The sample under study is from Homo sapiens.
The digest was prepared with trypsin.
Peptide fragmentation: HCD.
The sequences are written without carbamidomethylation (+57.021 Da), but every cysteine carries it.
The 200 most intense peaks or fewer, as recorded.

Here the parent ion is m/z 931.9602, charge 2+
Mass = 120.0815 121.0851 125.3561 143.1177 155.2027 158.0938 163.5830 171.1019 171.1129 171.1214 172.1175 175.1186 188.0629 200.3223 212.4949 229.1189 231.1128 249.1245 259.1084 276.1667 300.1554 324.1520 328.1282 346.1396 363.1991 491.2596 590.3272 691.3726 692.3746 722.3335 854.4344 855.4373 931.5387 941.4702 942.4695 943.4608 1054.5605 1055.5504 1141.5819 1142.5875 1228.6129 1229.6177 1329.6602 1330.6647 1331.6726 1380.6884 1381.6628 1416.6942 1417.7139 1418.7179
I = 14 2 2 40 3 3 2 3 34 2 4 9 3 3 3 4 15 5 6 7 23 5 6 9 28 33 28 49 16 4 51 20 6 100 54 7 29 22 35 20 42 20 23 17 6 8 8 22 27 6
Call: AVEFSTSSLSYTVQSTR
Confidence: 99%
Competing matches: nothing close
Calculated monoisotopic mass: 1861.9058 Da
Share of listed intensity explained: 83%
Source protein: Primary cilium assembly protein FAM149B1 (FAM149B1, Q96BN6)
Protein positions: 401-417
Neutral mass: 1861.906 Da
Order taken from the database: A1-V2
Peak identities:
175.1186	y1
276.1667	y2
363.1991	y3
491.2596	y4
590.3272	y5
691.3726	y6
854.4344	y7
941.4702	y8
1054.5605	y9
1141.5819	y10
1228.6129	y11
1329.6602	y12
1416.6942	y13
171.1129	b2
300.1554	b3
722.3335	b7
158.0938	y1-NH3
143.1177	a2
229.1189	int VE
120.0815	F immonium
121.0851	F immonium+i
172.1175	b2+i
692.3746	y6+i
855.4373	y7+i
942.4695	y8+i
1142.5875	y10+i
1229.6177	y11+i
1330.6647	y12+i
1331.6726	y12+2i